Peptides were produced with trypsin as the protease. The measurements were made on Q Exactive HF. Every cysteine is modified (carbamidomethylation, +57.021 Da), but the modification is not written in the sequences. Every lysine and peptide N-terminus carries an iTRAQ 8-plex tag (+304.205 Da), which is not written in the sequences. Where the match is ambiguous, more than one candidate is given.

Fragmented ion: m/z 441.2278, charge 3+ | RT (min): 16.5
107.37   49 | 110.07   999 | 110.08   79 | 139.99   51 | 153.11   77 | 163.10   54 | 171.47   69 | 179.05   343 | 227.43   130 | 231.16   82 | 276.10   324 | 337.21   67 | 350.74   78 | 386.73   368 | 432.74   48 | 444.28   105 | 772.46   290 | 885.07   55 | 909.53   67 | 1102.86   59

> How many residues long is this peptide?
8 residues.

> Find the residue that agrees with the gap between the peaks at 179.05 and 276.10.
gap=97.05; residue=proline (P); residue mass=97.05

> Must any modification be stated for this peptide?
No reportable modification.

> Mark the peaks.
110.07 is immonium H, 386.73 is b4²⁺, 179.05 is y1, 276.10 is y2, 772.46 is b4, 231.16 is b1²⁺, 909.53 is b5

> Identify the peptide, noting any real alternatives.
RVPDHHPC
Reliability: 99%
Other possibilities: none in contention

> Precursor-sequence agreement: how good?
m/z (calc) = 441.2294; error = -3.6 ppm.

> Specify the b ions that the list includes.
b1, b4 and b5.

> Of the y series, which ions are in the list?
y1 and y2.

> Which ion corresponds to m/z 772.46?
m/z 772.46, ion b4, the first 4 residues (RVPD), charge 1+.